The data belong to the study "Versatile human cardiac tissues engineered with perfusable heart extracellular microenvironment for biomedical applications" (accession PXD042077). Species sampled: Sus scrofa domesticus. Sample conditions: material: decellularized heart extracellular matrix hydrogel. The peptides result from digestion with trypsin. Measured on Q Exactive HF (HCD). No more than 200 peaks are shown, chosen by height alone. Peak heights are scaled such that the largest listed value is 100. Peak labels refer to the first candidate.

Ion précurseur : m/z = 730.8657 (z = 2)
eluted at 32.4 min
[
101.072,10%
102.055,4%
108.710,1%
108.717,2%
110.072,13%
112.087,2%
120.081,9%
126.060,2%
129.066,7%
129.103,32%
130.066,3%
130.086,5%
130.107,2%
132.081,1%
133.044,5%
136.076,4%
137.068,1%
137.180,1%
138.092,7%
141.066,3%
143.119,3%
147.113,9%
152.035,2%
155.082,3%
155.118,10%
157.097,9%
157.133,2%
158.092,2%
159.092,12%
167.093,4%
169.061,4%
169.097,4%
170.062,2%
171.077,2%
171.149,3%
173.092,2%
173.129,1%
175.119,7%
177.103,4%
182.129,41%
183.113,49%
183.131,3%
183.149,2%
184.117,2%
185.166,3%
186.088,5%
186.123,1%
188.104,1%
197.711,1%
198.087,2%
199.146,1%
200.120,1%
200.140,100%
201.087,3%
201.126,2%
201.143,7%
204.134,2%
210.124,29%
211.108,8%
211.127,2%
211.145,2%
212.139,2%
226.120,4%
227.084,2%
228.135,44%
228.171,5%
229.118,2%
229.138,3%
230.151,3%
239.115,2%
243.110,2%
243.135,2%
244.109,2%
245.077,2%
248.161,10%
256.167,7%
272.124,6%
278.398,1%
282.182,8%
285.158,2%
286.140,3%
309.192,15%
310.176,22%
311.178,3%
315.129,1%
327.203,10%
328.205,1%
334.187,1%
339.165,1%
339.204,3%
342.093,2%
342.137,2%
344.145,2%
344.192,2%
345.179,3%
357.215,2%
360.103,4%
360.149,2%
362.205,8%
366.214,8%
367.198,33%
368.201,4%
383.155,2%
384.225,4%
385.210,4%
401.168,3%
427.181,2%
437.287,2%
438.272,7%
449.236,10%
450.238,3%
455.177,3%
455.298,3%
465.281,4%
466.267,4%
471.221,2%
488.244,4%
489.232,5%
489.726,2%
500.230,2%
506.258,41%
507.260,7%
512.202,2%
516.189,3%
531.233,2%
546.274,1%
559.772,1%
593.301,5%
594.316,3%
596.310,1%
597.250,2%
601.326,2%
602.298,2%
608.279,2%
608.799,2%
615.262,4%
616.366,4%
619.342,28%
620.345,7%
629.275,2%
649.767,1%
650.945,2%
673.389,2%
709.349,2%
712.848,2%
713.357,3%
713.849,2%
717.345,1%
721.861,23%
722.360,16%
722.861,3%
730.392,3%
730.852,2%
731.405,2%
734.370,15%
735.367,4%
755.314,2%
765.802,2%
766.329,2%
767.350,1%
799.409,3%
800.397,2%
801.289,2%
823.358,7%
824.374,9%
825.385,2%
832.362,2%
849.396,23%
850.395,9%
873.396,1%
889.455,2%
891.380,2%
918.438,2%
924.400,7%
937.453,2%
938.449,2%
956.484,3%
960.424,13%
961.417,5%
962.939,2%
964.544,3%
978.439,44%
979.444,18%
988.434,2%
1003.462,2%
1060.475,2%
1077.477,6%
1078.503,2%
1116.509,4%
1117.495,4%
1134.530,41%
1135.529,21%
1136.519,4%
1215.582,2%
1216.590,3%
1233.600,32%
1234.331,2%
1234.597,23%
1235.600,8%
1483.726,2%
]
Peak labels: y1 +K 147.113 | y2 +T 248.161 | y3 +N 362.205 | y4 +S 449.236 | y5 +G 506.258 | y6 +I 619.342 | y7 +D 734.370 | y8 +D 849.396 | y9 +E 978.439 | y9^2 489.726 | y11 +GV 1134.530 | y12 +V 1233.600 | b2 +QV 228.135 | b3 +V 327.203 | b4 +G 384.225 | y1-18 129.103 | y1-17 130.086 | y2-18 230.151 | y3-18 344.192 | y3-17 345.179 | y5-18 488.244 | y5-17 489.232 | y6-18 601.326 | y7-17 717.345 | y8-17 832.362 | y9-18 960.424 | y10-17 1060.475 | y11-18 1116.509 | y11-17 1117.495 | y12-18 1215.582 | b2-18 210.124 | b2-17 211.108 | b3-18 309.192 | b3-17 310.176 | b4-18 366.214 | b4-17 367.198 | b5-18 465.281 | b5-17 466.267 | b7-18 709.349 | b8-18 824.374 | a1 101.072 | a2 200.140 | precursor-18^2 721.861 | internal VG 157.097 | internal VV-28 171.149 | internal VV 199.146 | internal VE 229.118 | internal ED 245.077 | internal VVG 256.167 | internal GVE 286.140 | internal EDD-18 342.093 | internal VED 344.145 | internal EDD 360.103 | internal GSNT 360.149 | internal VGVE 385.210 | internal GVED 401.168 | imm E 102.055 | y1-18 iso1 130.107 | a2 iso1 201.143 | b2-18 iso1 211.127 | b2 iso1 229.138 | b3-17 iso1 311.178 | b3 iso1 328.205 | b4-17 iso1 368.201 | y4 iso1 450.238 | y5 iso1 507.260 | y6 iso1 620.345 | precursor-18^2 iso1 722.360 | precursor-18^2 iso2 722.861 | y7 iso1 735.367 | b8-18 iso1 825.385 | y8 iso1 850.395 | y9 iso1 979.444 | y11 iso1 1135.529 | y12-18 iso1 1216.590 | y12 iso1 1234.597 | y12 iso2 1235.600
First choice: QVVGVEDDIGSNTK [0.99]
PTMs: none
Formula: C60H101N17O25
Matched intensity: 66%
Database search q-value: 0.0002
Measured neutral mass: 1459.717 Da